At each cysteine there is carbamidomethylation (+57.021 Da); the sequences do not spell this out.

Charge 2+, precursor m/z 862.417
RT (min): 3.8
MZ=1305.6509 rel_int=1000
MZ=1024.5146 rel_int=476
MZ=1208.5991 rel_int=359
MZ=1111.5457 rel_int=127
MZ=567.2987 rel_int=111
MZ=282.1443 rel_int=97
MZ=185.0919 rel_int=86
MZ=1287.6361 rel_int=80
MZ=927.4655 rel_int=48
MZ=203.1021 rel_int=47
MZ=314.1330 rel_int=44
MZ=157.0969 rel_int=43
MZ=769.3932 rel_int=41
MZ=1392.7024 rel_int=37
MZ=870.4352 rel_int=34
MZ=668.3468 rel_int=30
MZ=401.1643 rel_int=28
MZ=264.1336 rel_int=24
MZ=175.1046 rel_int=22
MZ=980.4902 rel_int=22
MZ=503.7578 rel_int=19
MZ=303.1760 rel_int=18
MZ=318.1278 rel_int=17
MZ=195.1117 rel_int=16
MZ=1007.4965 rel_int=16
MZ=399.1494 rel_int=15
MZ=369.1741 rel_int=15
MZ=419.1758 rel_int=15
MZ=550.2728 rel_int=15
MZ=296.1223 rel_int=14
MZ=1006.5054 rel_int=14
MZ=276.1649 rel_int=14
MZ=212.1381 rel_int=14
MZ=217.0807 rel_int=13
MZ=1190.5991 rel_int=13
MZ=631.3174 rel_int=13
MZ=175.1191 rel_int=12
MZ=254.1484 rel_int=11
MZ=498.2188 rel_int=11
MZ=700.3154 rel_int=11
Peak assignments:
m/z 175.1191: y1 +R
m/z 276.1649: y2 +T
m/z 567.2987: y5 +PGH
m/z 668.3468: y6 +T
m/z 769.3932: y7 +T
m/z 870.4352: y8 +T
m/z 927.4655: y9 +G
m/z 1024.5146: y10 +P
m/z 1111.5457: y11 +S
m/z 1208.5991: y12 +P
m/z 1305.6509: y13 +P
m/z 203.1021: b2 +TT
m/z 419.1758: b4 +ES
m/z 700.3154: b7 +PPS
m/z 550.2728: y5-NH3
m/z 1006.5054: y10-H2O
m/z 1007.4965: y10-NH3
m/z 503.7578: y10-H2O(2+)
m/z 1190.5991: y12-H2O
m/z 1287.6361: y13-H2O
m/z 185.0919: b2-H2O
m/z 314.1330: b3-H2O
m/z 401.1643: b4-H2O
m/z 498.2188: b5-H2O
m/z 175.1046: a2
m/z 195.1117: int(PP)
m/z 217.0807: int(ES)
m/z 264.1336: int(SPP-H2O)
m/z 282.1443: int(SPP)
m/z 318.1278: int(TES)
m/z 369.1741: int(SPPS)
Sequence: TTESPPSPGTTTPGHTR (prob. 0.99)
Modifications: none
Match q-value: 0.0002
Observed mass: 1722.819 Da

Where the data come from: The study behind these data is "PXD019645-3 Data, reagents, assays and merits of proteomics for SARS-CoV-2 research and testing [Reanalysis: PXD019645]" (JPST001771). Experimental condition: material: cells. The digestion used trypsin. Data were collected on Orbitrap Fusion Lumos.